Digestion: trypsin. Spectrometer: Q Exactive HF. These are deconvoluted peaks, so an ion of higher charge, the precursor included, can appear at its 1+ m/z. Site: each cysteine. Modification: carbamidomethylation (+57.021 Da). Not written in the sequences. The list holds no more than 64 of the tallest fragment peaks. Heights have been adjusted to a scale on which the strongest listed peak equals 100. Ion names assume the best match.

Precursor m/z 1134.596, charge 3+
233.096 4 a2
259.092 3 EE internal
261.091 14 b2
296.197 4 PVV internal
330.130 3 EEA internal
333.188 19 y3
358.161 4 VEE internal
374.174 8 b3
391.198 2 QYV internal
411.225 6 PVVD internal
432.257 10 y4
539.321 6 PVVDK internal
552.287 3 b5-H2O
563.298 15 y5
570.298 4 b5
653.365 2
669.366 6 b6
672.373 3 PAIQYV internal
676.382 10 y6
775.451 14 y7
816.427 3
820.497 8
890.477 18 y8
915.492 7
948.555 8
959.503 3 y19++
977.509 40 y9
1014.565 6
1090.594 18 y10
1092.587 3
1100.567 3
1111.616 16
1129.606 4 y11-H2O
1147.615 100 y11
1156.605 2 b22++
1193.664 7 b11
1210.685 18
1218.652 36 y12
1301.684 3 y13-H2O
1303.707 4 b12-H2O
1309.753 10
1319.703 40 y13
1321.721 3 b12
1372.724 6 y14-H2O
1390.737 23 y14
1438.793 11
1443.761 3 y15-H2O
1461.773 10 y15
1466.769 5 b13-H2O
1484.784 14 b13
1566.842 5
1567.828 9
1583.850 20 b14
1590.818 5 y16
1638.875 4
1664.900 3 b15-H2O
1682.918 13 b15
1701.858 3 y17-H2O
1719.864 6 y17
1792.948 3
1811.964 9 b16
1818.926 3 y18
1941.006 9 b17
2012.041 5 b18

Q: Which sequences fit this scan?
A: EMLPVVDKPAIQYVVEEAATAGLSDVLMVTGR
Posterior probability: 99%